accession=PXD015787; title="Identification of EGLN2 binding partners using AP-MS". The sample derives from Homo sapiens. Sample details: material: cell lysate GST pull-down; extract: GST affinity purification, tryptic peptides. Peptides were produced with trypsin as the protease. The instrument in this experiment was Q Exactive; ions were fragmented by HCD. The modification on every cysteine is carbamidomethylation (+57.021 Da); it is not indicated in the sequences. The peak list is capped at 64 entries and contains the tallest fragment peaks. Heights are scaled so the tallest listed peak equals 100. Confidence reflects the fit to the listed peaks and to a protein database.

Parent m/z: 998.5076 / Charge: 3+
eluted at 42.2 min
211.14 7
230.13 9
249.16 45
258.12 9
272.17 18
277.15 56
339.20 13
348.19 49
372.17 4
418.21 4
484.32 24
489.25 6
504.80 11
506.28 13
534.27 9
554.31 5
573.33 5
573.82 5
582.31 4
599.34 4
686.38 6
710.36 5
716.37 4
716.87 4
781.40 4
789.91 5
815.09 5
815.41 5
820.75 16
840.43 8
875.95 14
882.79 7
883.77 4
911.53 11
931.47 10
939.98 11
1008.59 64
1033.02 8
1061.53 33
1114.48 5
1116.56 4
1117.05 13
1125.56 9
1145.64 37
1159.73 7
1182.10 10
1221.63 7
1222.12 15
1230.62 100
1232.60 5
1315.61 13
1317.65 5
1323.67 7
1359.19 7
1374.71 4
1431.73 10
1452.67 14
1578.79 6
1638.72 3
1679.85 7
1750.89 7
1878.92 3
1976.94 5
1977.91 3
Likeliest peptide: no reliable match